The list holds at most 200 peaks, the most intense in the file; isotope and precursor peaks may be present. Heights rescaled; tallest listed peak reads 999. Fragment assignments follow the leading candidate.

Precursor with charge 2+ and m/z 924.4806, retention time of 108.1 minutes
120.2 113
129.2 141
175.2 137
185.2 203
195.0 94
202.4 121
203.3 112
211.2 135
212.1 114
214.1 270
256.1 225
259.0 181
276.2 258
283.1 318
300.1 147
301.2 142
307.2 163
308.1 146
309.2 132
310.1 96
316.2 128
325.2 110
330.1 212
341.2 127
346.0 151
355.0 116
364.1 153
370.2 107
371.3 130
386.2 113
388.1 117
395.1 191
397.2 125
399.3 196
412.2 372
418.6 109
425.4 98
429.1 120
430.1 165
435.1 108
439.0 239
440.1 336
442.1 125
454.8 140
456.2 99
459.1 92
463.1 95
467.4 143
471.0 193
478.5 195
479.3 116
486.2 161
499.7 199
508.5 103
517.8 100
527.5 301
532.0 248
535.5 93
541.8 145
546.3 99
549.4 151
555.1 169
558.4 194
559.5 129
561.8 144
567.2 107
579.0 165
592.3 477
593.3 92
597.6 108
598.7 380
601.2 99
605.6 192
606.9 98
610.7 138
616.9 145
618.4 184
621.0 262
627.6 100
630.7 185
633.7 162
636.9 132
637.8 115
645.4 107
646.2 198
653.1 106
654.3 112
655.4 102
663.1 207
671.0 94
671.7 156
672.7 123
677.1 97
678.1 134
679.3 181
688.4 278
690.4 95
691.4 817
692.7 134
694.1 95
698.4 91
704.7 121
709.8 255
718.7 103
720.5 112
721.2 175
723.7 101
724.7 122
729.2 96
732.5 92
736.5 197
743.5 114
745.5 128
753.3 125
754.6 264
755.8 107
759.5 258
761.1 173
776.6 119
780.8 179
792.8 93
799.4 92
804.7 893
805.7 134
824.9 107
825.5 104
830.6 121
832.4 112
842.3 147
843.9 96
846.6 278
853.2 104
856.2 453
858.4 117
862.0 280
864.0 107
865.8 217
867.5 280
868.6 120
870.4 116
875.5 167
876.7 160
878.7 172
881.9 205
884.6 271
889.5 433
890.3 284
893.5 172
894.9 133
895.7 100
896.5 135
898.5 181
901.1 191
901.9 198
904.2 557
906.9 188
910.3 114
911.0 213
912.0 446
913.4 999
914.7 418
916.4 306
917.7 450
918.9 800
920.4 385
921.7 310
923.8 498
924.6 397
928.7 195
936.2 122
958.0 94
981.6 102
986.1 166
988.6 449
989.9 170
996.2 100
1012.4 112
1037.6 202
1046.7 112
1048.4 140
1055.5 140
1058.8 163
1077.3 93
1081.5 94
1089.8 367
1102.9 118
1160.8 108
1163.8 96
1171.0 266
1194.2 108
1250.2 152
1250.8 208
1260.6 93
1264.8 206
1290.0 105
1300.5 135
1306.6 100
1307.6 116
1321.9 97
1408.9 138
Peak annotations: 175.2 y1, 478.5 y4, 592.3 y5, 691.4 y6, 804.7 y7, 917.7 y8, 988.6 y9, 1089.8 y10, 1160.8 y11, 214.1 b2, 688.4 b6, 759.5 b7, 283.1 b3-H2O, 412.2 b4-H2O, 913.4 b9-H2O, 916.4 p-NH3^2, 120.2 imm F, 593.3 y5 M+1, 805.7 y7 M+1
Proposed peptide: (carb)-GLSEEEATALIVNGFVR
Estimated confidence: likely, 80%

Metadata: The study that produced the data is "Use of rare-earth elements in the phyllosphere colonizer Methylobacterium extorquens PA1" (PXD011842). Origin (species): Methylorubrum extorquens PA1. Sample conditions: strain: PA1; material: bacterial cells. Digested with trypsin. Instrument: Orbitrap Fusion, HCD. The fragment scans are low resolution (about ±0.5 m/z).